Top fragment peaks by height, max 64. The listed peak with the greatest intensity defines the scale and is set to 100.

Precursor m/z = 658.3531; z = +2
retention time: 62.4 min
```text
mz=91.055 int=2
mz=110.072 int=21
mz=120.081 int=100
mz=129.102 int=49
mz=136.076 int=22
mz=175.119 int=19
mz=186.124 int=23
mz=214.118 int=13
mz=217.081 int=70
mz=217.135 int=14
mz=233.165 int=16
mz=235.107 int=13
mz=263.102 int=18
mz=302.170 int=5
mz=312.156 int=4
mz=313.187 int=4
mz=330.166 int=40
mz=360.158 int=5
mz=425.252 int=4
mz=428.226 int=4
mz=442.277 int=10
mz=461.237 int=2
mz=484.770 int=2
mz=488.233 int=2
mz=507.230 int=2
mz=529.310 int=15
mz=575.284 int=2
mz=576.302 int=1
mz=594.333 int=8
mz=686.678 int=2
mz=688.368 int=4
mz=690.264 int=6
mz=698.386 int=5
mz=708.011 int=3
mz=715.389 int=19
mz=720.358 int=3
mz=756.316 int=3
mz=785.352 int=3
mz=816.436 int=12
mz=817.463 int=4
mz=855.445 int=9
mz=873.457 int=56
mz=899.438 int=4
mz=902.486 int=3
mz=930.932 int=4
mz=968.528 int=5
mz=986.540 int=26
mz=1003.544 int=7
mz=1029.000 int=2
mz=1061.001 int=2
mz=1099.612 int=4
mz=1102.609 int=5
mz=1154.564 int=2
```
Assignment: SEILGTWSPAVR (prob. 0.99)
Formula: C59H94N16O18
Calculated mass: 1314.6932 Da
Precursor mass error: -1.2 ppm
Intensity explained: 44%
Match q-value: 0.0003
From protein: PAX-interacting protein 1 (Paxip1, Q6NZQ4)
Location: 320-331
Stretches of unproven order: S1-E2, P9-V11
Fragment matches: y1 175.119, y4 442.277, y5 529.310, y6 715.389, y7 816.436, y8 873.457, y9 986.540, b2 217.081, b3 330.166, y4-NH3 425.252, y8-H2O 855.445, y8-H2O^2+ 428.226, y9-H2O 968.528, y9-H2O^2+ 484.770, b3-H2O 312.156, a3 302.170

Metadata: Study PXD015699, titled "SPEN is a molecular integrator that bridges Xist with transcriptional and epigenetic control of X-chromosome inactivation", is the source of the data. Organism: Mus musculus. The proteins had been digested by trypsin. Fragmentation by HCD; spectra measured on Q Exactive HF-X.